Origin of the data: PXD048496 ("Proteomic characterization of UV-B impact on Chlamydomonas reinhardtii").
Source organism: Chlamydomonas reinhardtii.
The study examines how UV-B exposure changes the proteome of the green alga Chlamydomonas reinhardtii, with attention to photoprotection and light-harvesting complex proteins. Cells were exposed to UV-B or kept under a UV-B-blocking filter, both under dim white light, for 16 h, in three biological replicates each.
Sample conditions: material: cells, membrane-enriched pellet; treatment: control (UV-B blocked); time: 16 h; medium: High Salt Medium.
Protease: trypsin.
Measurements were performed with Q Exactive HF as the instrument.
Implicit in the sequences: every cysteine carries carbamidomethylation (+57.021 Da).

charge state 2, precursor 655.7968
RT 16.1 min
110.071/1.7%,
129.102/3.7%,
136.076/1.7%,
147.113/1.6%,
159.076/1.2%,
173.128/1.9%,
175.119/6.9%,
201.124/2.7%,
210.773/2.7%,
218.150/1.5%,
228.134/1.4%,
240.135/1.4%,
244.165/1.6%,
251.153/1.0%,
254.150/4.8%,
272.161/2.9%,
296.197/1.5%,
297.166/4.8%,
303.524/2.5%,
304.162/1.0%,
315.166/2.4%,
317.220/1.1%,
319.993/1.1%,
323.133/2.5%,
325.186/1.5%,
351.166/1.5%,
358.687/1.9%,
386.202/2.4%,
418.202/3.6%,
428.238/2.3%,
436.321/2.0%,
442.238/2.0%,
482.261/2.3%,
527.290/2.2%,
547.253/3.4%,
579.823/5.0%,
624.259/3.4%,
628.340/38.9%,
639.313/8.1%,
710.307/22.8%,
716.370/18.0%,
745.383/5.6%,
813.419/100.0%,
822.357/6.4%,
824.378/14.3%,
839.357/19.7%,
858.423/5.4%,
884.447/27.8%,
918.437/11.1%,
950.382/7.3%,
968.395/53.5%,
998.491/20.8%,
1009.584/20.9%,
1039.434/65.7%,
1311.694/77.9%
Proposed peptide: ASLAEEYENER - firm
Mods: none; Molecular formula: C54H83N15O23; Monoisotopic mass: 1309.5786 Da; Precursor error: +0.3 ppm; Cleavages seen: 9 of 10; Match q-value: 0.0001; Protein match: SAM domain-containing protein (CHLRE_16g687182v5, A0A2K3CW56); Organism: Chlamydomonas reinhardtii; Precursor neutral mass: 1309.579 Da; Stretches of unproven order: A1-S2
Marked peaks:
mz,ion
136.076,immonium Y
159.076,b2
175.119,y1
244.165,a3
254.150,b3-H2O
272.161,b3
304.162,y2
325.186,b4-H2O
418.202,y3
547.253,y4
710.307,y5
839.357,y6
950.382,y7-H2O
968.395,y7
1039.434,y8